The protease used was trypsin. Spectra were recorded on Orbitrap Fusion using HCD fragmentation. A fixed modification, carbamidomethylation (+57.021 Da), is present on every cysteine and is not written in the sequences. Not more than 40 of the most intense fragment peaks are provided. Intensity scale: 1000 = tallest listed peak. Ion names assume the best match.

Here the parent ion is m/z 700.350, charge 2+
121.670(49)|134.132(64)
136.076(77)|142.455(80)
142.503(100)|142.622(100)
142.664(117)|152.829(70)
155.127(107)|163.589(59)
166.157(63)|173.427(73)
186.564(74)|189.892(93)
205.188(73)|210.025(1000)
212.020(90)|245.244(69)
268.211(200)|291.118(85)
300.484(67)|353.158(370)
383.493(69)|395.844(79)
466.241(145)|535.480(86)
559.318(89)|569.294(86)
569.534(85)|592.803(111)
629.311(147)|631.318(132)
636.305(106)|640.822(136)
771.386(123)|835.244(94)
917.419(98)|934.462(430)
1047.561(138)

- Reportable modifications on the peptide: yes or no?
  Yes, record a heavy SILAC label on K12.

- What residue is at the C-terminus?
  That is lysine (K).

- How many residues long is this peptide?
  Residues: 12.

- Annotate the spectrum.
  - y1, 155.127
- y2, 268.211
- y7, 771.386
- y8, 934.462
- y9, 1047.561
- y10++, 592.803
- b3, 353.158
- b4, 466.241
- b5, 629.311
- y8-NH3, 917.419
- y11-H2O++, 640.822
- immonium Y, 136.076

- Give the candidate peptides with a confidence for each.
  TNHIYVSSDDIK(+8) (confident)

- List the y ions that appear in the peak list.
  y1, y2, y7, y8, y9 and y10.